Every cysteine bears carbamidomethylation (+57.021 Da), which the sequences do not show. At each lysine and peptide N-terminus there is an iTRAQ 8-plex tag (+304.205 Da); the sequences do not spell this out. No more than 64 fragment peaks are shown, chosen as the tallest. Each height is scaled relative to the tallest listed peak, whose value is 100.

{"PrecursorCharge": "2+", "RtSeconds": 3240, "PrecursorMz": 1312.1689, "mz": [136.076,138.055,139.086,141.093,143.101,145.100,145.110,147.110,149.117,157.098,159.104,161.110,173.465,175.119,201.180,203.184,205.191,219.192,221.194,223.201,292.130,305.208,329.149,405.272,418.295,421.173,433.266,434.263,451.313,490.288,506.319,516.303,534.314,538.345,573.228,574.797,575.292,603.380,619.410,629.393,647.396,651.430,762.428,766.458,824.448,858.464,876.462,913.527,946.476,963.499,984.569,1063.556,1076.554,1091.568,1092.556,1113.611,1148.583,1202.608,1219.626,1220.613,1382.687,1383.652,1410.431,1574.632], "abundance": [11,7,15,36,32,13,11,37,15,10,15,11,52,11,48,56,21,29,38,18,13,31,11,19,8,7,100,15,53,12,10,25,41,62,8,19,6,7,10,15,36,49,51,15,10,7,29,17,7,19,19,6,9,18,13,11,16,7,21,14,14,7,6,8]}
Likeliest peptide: QTIDNSQGAYQEAFDISK, probability 99%
Modified residues: only the fixed ones; Formula: C100[13C]14H179N29[15N]2O39; Theoretical neutral mass: 2622.3387 Da; Error: -5.9 ppm; Share of listed intensity explained: 51%; Backbone bonds with an ion: 17 of 17; Precursor neutral mass: 2622.323 Da; Residues the ladder does not order: none
Ion assignments:
ion	m/z
imm(Y)	136.08
internal-YQ	292.13
a1	405.27
internal-YQE	421.17
b1	433.27
y1	451.31
a2	506.32
b2-H2O	516.30
b2	534.31
y2	538.35
a3	619.41
b3-H2O	629.39
b3	647.40
y3	651.43
b4	762.43
y4	766.46
b5-H2O	858.46
b5	876.46
y5	913.53
b6-NH3	946.48
b6	963.50
y6	984.57
b7	1091.57
y7	1113.61
b8	1148.58
b9-NH3	1202.61
b9	1219.63
b10	1382.69

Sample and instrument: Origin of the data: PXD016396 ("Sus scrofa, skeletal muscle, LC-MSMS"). The biological material was derived from Sus scrofa domesticus. Conditions of this sample: run type: fraction series; strain: Duroc x Landrace x Large White crossbred; material: longissimus dorsi skeletal muscle; multiplexed diets: control (1.31% lysine), lysine deficiency (0.83% lysine), lysine rescue, pooled reference; fraction: 10. Enzyme used for proteolysis: trypsin. Note that the data were acquired on Orbitrap Fusion with HCD fragmentation.